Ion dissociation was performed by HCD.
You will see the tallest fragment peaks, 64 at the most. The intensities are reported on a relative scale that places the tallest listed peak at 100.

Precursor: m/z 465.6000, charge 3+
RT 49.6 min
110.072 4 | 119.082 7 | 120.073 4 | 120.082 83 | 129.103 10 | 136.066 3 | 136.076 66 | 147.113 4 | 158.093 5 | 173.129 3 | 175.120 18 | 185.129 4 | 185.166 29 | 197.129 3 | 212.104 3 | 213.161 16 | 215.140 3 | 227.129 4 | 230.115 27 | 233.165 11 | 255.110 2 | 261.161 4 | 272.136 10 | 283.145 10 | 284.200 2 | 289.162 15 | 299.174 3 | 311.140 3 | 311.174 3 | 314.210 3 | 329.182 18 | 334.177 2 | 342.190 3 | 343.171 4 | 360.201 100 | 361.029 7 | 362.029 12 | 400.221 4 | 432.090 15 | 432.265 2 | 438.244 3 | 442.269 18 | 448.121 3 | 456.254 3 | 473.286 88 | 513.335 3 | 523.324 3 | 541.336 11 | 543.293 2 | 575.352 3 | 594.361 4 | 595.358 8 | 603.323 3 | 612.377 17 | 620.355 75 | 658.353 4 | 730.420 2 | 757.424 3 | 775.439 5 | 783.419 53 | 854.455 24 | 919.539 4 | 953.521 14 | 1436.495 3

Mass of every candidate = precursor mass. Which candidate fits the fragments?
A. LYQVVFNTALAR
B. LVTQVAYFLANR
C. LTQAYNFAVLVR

Answer: B
Ion matches (b and y): 1 for A, 14 for B and 2 for C.

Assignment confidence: confident, 99%
What each peak is:
360.201	y(3)
473.286	y(4)
120.082	immonium F
620.355	y(5)
136.076	immonium Y
783.419	y(6)
185.166	a(2)
230.115	TQ internal
854.455	y(7)
175.120	y(1)
442.269	b(4)
329.182	VTQ internal
612.377	b(6)
213.161	b(2)
289.162	y(2)
953.521	y(8)
541.336	b(5)
233.165	FL-28 internal
272.136	y(2)-17
283.145	YF-28 internal
775.439	b(7)
158.093	y(1)-17
400.221	TQVA internal
594.361	b(6)-18
185.129	LA internal
343.171	y(3)-17
261.161	FL internal
456.254	y(4)-17
311.174	VTQ-18 internal
757.424	b(7)-18
311.140	YF internal
314.210	b(3)
523.324	b(5)-18
212.104	TQ-18 internal
299.174	QVA internal
603.323	y(5)-17
342.190	y(3)-18
334.177	VAY internal